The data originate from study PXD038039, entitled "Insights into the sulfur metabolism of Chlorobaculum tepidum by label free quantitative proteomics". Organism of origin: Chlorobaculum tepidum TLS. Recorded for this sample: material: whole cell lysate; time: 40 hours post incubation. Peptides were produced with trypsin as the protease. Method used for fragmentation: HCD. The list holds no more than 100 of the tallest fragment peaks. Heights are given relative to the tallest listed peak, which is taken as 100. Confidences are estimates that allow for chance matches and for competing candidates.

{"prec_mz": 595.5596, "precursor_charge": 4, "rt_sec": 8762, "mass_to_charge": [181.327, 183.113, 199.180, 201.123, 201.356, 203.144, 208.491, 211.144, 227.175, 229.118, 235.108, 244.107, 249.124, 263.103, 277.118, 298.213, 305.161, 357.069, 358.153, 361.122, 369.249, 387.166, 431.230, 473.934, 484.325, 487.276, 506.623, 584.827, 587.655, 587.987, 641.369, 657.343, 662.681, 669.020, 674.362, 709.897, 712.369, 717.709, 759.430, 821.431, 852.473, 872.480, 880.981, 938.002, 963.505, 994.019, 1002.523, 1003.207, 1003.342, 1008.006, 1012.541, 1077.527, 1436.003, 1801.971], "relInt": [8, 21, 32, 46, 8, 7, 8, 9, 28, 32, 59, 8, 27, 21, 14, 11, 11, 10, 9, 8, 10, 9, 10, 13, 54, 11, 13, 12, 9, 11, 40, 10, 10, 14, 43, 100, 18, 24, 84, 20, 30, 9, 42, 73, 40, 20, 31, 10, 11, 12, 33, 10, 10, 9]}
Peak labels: 484.325 [y4]; 1012.541 [y9]; 584.827 [y10 2+ +R]; 641.369 [y11 2+ +L]; 709.897 [y12 2+ +H]; 759.430 [y13 2+ +V]; 506.623 [y13 3+]; 852.473 [y14 2+ +W]; 880.981 [y15 2+ +G]; 587.655 [y15 3+]; 938.002 [y16 2+ +N]; 1002.523 [y17 2+ +E]; 717.709 [y18 3+ +F]; 229.118 [b2 +LD]; 994.019 [y17-NH3 2+]; 201.123 [a2]; 211.144 [internal-PI]; 235.108 [internal-DF-CO]; 244.107 [internal-GW]; 249.124 [internal-FE-CO]; 263.103 [internal-DF]; 277.118 [internal-FE]; 358.153 [internal-NGW]; 587.987 [y15 3+ isotope]
Best candidate: LDFENGWVHLRPSNTEPIVR, 99%
Modified residues: none; Monoisotopic mass: 2378.2131 Da; Precursor error: -1.6 ppm; Matched intensity: 65%; Backbone bonds with an ion: 11 of 19; Measured neutral mass: 2378.209 Da
Probably co-isolated: LLAAFPPFASR [z=2] - 227.175 [b2]; 298.213 [b3]; 369.249 [b4]; 674.362 [y6]; 821.431 [y7]; 963.505 [y9]